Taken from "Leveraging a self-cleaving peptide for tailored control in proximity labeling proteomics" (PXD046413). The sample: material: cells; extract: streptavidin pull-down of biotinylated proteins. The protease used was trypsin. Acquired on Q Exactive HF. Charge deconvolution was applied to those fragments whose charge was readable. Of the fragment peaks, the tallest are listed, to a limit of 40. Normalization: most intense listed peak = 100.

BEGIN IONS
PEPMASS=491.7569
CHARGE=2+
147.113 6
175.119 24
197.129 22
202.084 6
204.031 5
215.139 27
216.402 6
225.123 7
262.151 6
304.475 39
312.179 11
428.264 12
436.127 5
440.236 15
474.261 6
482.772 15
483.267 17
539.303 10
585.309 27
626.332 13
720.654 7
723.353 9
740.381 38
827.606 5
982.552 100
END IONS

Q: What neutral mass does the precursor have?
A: Multiplying (m/z − 1.00728) by 2 gives a neutral mass of 981.499 Da.

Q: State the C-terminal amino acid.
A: That is arginine (R).

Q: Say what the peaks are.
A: 175.119 (y1), 312.179 (y2), 440.236 (y3), 539.303 (y4), 626.332 (y5), 740.381 (y6), 723.353 (y6-NH3), 225.123 (b2-H2O), 215.139 (a2)

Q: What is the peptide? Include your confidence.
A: ELNSVQHR
Confidence: 99%

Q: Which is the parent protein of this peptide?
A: Acetyl-CoA carboxylase 1 (ACACA, Q13085), residues 1162 to 1169.

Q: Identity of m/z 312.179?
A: m/z: 312.179 | Ion: y2 | Description: the last 2 residues (HR), charge 1+

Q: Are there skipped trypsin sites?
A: The peptide contains none.

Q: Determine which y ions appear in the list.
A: y1, y2, y3, y4, y5 and y6.